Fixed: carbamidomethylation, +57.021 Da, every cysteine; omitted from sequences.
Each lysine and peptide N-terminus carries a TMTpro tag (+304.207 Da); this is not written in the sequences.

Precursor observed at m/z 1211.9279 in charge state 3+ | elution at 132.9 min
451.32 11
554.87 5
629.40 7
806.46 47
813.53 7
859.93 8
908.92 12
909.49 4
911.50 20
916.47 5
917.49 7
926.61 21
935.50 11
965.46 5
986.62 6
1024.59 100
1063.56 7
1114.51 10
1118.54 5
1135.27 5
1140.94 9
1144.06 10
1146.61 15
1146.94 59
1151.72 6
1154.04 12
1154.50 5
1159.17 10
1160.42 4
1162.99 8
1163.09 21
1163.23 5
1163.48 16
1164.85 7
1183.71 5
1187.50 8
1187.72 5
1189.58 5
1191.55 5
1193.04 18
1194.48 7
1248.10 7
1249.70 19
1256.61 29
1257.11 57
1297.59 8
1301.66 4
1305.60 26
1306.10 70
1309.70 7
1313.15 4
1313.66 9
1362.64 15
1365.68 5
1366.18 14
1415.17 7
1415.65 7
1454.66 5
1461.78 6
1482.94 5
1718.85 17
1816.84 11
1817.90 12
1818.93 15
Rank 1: RVS(ph)AILPGAPDNELPS(ph)NEVFQEPEEK
Confidence in the match: 0.90
Modified residues: phosphorylation on S3 and phosphorylation on S16 | Calculated monoisotopic mass: 3632.7662 Da | Explained intensity: 65% | Bond coverage: 11 of 25 | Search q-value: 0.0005 | Protein match: Protein Niban 1 (Niban1, Q3UW53) | Measured neutral mass: 3632.762 Da | Order not fixed by the main ion series: R1-I5, P7-A9, P10-D11, N12-E13, P15-E18, V19-F20, P23-E25
What each peak is: 1024.59 [b6+], 1306.10 [y20++ M+1], 1257.11 [y20-H3PO4++ M+1], 806.46 [y4+], 1256.61 [y20-H3PO4++], 1305.60 [y20++], 926.61 [b6-H3PO4+], 911.50 [b5+], 1249.70 [b9+], 1193.04 [y17++], 1718.85 [y12-H3PO4+], 1366.18 [b22-H3PO4++ M+1], 908.92 [y12++], 1154.04 [b18-H2O++], 1816.84 [y12+], 451.32 [y1+], 935.50 [y5+], 1144.06 [y17-H3PO4++], 1313.66 [y21-H3PO4++ M+1], 859.93 [y12-H3PO4++], 1063.56 [y6+], 917.49 [y5-H2O+], 1309.70 [y8+], 813.53 [b5-H3PO4+], 629.40 [b3-H3PO4+], 1151.72 [b9-H3PO4+], 1461.78 [b11+], 965.46 [y13++], 916.47 [y13-H3PO4++], 1365.68 [b22-H3PO4++], 1313.15 [y21-H3PO4++]

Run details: The biological material was derived from Mus musculus. Recorded for this sample: material: bone marrow-derived macrophages. Proteins were proteolysed with trypsin. Spectra were recorded on Orbitrap Eclipse using CID fragmentation.